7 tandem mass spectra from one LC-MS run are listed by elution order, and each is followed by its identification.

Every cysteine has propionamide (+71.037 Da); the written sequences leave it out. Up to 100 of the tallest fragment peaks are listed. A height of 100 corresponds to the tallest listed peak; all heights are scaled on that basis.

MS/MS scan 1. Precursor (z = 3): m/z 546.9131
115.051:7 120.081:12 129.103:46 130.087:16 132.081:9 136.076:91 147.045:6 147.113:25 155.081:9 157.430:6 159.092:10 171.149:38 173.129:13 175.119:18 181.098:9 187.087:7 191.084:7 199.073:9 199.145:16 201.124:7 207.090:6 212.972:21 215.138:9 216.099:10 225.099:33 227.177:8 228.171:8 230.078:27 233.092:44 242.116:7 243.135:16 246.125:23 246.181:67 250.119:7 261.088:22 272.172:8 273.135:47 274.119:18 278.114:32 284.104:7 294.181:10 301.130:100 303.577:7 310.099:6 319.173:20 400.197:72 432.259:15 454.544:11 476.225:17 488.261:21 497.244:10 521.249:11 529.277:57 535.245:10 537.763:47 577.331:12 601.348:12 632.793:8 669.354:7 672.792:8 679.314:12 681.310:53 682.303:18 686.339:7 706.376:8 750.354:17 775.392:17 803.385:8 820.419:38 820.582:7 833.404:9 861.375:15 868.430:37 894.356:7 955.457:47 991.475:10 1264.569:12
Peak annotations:
  120.081 immonium F
  129.103 y1-H2O+
  130.087 y1-NH3+
  136.076 immonium Y
  147.113 y1+
  250.119 a2+
  261.088 b2-NH3+
  278.114 b2+
  294.181 y2+
  454.544 y12+++
  488.261 y4+
  601.348 y5+
  632.793 y11++
  672.792 y12-NH3++
  681.310 y12++
  775.392 y6+
  991.475 y8+
  1264.569 y11+
Candidate: YNPGSESECIGHFK - 99%
Chemical formula: C71H103N19O24S; Precursor neutral mass: 1637.717 Da

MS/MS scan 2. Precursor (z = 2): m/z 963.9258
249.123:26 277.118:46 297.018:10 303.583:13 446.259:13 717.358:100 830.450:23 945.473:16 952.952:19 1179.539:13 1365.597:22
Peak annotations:
  249.123 a2+
  277.118 b2+
  446.259 y4+
  717.358 y6+
  830.450 y7+
  945.473 y8+
  1179.539 y10+
  1365.597 y12+
Candidate: FEVGEGESM(ox)DLPCGLEK - 90%
Chemical formula: C81H127N19O31S2; Precursor neutral mass: 1925.837 Da

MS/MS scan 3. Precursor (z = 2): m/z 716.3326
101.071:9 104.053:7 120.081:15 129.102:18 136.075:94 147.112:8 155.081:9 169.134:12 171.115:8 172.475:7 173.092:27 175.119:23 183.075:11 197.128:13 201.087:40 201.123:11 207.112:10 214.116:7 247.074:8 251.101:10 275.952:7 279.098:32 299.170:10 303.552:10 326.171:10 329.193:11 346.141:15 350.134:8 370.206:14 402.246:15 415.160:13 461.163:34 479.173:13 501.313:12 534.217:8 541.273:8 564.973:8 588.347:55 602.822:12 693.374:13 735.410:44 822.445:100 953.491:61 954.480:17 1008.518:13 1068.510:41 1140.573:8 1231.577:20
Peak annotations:
  104.053 immonium M
  120.081 immonium F
  136.075 immonium Y
  173.092 a2+
  175.119 y1+
  183.075 b2-H2O+
  201.087 b2+
  247.074 internal DM
  251.101 internal YD-CO
  279.098 internal YD
  346.141 b3-H2O+
  350.134 internal AYD
  402.246 y3+
  461.163 b4-H2O+
  479.173 b4+
  501.313 y4+
  588.347 y5+
  735.410 y6+
  822.445 y7+
  953.491 y8+
  1068.510 y9+
  1231.577 y10+
Candidate: EAYDMSFSVNLR - 99%
Chemical formula: C62H94N16O21S; Precursor neutral mass: 1430.651 Da

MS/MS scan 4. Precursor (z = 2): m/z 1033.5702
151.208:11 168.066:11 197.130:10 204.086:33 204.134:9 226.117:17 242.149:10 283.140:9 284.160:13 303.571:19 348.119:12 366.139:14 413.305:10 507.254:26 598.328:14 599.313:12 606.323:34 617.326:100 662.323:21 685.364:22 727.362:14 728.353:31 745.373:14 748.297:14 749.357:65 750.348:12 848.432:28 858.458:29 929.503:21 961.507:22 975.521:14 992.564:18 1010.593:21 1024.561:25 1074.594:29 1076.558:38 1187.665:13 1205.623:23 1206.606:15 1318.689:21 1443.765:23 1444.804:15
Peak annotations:
  242.149 b2+
  283.140 internal GPQ
  284.160 internal VSP
  507.254 b5-NH3+
  598.328 y6-CH4SO+
  606.323 b6-NH3+
  662.323 y6+
  685.364 y7-CH4SO+
  749.357 y7+
  848.432 y8+
  961.507 y9+
  975.521 b9-NH3+
  992.564 b9+
  1010.593 y10-CH4SO+
  1024.561 p-H2O++
  1074.594 y10+
  1187.665 y11+
Candidate: QLGPQVQQIILVSPM(ox)GVSR - 90%
Chemical formula: C90H156N26O27S; Precursor neutral mass: 2065.126 Da

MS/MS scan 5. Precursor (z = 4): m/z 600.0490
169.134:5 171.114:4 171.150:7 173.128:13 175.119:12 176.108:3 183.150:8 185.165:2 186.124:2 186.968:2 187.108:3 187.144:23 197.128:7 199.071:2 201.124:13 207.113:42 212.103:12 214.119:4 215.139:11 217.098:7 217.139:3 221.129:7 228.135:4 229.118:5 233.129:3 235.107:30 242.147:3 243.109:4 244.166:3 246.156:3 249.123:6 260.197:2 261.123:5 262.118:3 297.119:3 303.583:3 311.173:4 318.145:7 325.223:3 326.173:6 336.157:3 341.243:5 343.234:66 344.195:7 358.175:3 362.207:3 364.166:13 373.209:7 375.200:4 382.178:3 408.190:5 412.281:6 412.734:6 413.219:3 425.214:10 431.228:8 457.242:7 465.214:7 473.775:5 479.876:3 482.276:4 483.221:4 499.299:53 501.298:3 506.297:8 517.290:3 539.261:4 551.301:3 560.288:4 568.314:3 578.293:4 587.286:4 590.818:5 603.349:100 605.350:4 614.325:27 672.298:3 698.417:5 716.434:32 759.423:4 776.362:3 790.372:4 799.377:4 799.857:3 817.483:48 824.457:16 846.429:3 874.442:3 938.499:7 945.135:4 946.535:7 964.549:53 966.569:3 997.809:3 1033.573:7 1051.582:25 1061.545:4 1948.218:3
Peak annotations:
  175.119 y1+
  187.144 a2+
  197.128 b2-H2O+
  215.139 b2+
  344.195 b3-H2O+
  362.207 b3+
  412.734 y7++
  482.276 y4-NH3+
  499.299 y4+
  587.286 b5-NH3+
  614.325 y5+
  824.457 y7+
  938.499 y8+
Candidate: TLFNQWMNNPNVNPIDPNLR - 90%
Chemical formula: C106H161N31O31S; Precursor neutral mass: 2396.167 Da
Probable second peptide in the scan: FSFTLPYPVK, 2+, precursor 599.83. Ions: b2+ 235.107, y3+ 343.234, b3+ 382.178, b4+ 483.221, y4+ 506.297, y5+ 603.349, y6+ 716.434, y7+ 817.483, y8+ 964.549, y9+ 1051.582

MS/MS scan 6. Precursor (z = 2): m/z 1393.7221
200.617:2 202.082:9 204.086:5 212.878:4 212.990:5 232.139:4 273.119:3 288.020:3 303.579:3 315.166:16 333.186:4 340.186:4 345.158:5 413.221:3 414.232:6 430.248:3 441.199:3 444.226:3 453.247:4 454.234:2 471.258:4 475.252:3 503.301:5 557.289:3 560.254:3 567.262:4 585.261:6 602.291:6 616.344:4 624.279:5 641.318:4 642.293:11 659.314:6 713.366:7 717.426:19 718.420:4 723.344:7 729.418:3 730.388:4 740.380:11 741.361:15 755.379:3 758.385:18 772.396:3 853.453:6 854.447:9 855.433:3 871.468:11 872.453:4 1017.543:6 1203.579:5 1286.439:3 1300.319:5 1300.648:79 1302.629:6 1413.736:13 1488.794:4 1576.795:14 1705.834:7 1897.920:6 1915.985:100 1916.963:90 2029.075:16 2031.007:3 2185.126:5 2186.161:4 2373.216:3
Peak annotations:
  202.082 b2+
  232.139 y2+
  315.166 b3+
  333.186 y3+
  340.186 internal PLE
  345.158 internal VGMG
  414.232 b4+
  453.247 b5-H2O+
  454.234 b5-NH3+
  471.258 b5+
  503.301 y5+
  585.261 b6-NH3+
  602.291 b6+
  641.318 b7-H2O+
  642.293 b7-NH3+
  659.314 b7+
  717.426 y7+
  730.388 a8+
  740.380 b8-H2O+
  741.361 b8-NH3+
  758.385 b8+
  853.453 b9-H2O+
  854.447 b9-NH3+
  871.468 b9+
  1017.543 y10+
  1203.579 y12+
  1300.648 y13+
  1413.736 y14+
  1576.795 y15+
  1705.834 y16+
  1915.985 y18+
  2029.075 y19+
  2185.126 y21+
  2373.216 y23+
Candidate: SNLVGMGVIPLEYLPGENADTLGLTGR - 99%
Chemical formula: C122H200N32O40S; Precursor neutral mass: 2785.430 Da

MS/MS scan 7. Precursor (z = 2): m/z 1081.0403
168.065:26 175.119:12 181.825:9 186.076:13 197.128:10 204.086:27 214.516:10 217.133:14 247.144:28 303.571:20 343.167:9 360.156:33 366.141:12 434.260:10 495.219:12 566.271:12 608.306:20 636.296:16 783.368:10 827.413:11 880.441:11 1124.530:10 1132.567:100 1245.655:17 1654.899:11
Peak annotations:
  247.144 b2+
  360.156 internal PFD
  434.260 y4+
  608.306 y5+
  1132.567 y10+
  1245.655 y11+
Candidate: FVFPFDYLPAEQVCTVSK - 90%
Chemical formula: C103H149N21O28S; Precursor neutral mass: 2160.066 Da

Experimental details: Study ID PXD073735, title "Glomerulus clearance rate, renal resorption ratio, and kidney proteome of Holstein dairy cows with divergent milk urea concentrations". The material is from Bos taurus. Conditions of this sample: strain: German Holstein; material: kidney cortex and medulla; medium: total mixed ration, 15% crude protein. Enzyme used for proteolysis: trypsin. Recorded on Q Exactive HF.